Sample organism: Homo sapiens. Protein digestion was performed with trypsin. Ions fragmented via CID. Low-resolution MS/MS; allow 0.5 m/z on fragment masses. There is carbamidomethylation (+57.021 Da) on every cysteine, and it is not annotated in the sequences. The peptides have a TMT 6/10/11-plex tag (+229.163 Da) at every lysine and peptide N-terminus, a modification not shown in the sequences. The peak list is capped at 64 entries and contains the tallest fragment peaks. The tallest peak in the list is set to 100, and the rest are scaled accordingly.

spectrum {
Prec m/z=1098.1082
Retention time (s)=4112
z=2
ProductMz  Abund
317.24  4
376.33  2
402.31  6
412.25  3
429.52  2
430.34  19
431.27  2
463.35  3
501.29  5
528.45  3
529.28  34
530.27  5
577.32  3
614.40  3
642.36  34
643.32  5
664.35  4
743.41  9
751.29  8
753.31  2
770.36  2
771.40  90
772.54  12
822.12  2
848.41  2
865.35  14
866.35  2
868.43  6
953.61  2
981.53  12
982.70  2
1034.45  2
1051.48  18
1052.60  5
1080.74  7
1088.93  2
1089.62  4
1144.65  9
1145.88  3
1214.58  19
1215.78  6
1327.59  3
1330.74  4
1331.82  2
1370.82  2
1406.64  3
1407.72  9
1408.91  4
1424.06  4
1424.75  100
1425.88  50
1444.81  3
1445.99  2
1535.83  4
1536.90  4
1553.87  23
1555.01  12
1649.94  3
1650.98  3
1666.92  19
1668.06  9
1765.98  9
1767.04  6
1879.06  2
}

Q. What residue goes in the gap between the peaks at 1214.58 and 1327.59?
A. Subtraction gives 113.01, which matches the residue mass of leucine or isoleucine (L/I) (113.08).

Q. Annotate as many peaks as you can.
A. 376.33 is y1 +K, 463.35 is y2 +S, 577.32 is y3 +N, 664.35 is y4 +S, 751.29 is y5 +S, 865.35 is y6 +N, 1051.48 is y7 +W, 1214.58 is y8 +Y, 1327.59 is y9 +I, 1424.75 is y10 +P, 1553.87 is y11 +E, 1666.92 is y12 +L, 1765.98 is y13 +V, 1879.06 is y14 +I, 317.24 is b1 +S, 430.34 is b2 +I, 529.28 is b3 +V, 642.36 is b4 +L, 771.40 is b5 +E, 868.43 is b6 +P, 981.53 is b7 +I, 1144.65 is b8 +Y, 1330.74 is b9 +W, 1444.81 is b10 +N, 848.41 is y6-NH3, 1034.45 is y7-NH3, 1406.64 is y10-H2O, 1407.72 is y10-NH3, 1535.83 is y11-H2O, 1649.94 is y12-NH3, 412.25 is b2-H2O, 753.31 is b5-H2O, 402.31 is a2, 501.29 is a3, 614.40 is a4, 743.41 is a5, 953.61 is a7, 431.27 is b2 M+1, 530.27 is b3 M+1, 643.32 is b4 M+1, 772.54 is b5 M+1, 866.35 is y6 M+1, 982.70 is b7 M+1, 1052.60 is y7 M+1, 1331.82 is b9 M+1, 1408.91 is y10-NH3 M+1, 1425.88 is y10 M+1, 1445.99 is b10 M+1, 1536.90 is y11-H2O M+1, 1555.01 is y11 M+1, 1650.98 is y12-NH3 M+1, 1668.06 is y12 M+1, 1767.04 is y13 M+1

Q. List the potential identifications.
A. SIVLEPIYWNSSNSK, probability 99%

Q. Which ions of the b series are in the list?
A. b1, b2, b3, b4, b5, b6, b7, b8, b9 and b10.